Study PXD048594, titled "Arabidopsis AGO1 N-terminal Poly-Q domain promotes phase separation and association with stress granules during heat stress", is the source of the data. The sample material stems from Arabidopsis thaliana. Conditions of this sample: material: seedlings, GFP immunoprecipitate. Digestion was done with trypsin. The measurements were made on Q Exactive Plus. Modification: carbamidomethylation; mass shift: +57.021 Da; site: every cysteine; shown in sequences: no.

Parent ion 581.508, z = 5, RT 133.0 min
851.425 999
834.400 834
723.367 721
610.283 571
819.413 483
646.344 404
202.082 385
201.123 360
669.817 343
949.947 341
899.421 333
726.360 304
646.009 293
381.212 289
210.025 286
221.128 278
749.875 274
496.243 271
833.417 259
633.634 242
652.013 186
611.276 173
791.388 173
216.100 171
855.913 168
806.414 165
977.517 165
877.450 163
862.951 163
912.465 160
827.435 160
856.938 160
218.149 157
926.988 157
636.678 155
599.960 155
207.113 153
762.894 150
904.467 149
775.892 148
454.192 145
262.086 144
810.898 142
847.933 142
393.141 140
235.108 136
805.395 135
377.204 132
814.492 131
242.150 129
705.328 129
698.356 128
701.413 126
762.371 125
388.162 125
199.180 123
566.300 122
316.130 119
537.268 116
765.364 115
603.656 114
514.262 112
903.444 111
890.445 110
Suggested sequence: VTCQRPIDREKDILQTVQLNDYAK [99%]
Modified residues: only the fixed ones | Bonds covered: 12 of 23 | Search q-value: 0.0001 | Observed mass: 2902.504 Da | Residues the ladder does not order: V1-T2, C3-D12, A23-K24
Peak identities: 218.149 y(2), 381.212 y(3), 496.243 y(4), 610.283 y(5), 723.367 y(6), 851.425 y(7), 201.123 b(2), 749.875 b(12)(2+), 806.414 b(13)(2+), 862.951 b(14)(2+), 926.988 b(15)(2+), 977.517 b(16)(2+), 652.013 b(16)(3+), 833.417 y(7)-H2O, 834.400 y(7)-NH3, 393.141 internal-NDY
Likely co-fragmented peptide: SNWEAGNTFTCSVLHEGLHNHHTEK (5+, m/z 581.87): 202.082 b(2), 377.204 y(3), 388.162 b(3), 514.262 y(4), 765.364 y(6)